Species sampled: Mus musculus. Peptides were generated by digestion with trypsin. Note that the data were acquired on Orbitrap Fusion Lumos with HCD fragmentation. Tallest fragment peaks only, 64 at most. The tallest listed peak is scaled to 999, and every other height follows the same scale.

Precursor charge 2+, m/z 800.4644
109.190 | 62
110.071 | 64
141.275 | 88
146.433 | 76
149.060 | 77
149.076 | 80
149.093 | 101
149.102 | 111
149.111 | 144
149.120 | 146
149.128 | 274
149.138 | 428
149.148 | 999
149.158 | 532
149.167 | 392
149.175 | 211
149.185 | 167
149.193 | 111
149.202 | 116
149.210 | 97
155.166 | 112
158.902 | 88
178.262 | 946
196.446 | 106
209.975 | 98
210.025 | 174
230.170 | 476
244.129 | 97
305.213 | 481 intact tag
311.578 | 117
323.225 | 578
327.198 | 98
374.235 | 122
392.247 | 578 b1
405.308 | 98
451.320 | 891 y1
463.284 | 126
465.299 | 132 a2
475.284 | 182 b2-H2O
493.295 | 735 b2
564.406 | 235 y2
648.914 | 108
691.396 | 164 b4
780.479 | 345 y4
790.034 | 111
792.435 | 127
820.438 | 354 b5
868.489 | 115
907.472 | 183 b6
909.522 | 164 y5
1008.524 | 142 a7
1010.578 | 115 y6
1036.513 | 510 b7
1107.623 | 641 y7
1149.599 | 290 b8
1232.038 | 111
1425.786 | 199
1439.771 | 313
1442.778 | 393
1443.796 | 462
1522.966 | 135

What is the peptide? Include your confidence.
1. (+304.21)-STPTESELK(+304.21)	90%

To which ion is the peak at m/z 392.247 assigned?
The ion at m/z 392.247 is b1, corresponding to the first residue (S), charge 1+.

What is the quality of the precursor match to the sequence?
From the calculated m/z, 800.4579, an error of +8.1 ppm follows.